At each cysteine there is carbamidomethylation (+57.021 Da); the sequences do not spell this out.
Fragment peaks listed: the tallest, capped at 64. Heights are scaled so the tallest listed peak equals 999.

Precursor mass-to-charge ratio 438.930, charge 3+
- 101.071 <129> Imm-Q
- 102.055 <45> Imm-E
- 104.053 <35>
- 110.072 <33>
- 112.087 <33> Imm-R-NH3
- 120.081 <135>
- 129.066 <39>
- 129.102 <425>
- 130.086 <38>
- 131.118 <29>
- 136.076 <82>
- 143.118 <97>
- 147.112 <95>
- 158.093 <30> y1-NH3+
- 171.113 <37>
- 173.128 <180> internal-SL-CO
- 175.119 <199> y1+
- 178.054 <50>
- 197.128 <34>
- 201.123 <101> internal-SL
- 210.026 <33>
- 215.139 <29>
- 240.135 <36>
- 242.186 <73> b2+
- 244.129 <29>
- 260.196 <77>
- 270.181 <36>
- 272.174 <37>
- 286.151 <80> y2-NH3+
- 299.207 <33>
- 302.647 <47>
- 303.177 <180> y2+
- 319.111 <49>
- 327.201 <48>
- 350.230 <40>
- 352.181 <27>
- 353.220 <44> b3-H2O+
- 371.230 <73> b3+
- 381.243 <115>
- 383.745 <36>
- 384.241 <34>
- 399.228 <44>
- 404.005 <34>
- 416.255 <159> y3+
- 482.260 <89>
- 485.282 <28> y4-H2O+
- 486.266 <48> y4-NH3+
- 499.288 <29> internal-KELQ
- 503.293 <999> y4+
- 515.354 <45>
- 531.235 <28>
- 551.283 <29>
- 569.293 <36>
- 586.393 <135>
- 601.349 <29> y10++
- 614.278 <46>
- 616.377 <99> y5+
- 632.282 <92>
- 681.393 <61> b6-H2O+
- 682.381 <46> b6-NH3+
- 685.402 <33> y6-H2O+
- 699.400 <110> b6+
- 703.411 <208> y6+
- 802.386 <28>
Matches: {"LKELQSLSLQR": "high"}
Matched intensity: 55%
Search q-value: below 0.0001
Organism: Homo sapiens
Apparently also in the isolation window: DMRQTVAVGVIK (3+), giving y1+ 147.112, y2+ 260.196, y5+ 515.354, b4+ 531.235, y6+ 586.393, b5+ 632.282, b7+ 802.386

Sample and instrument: Species in the dataset: Homo sapiens and Mus musculus. Digested with trypsin. Spectrometer: Q Exactive.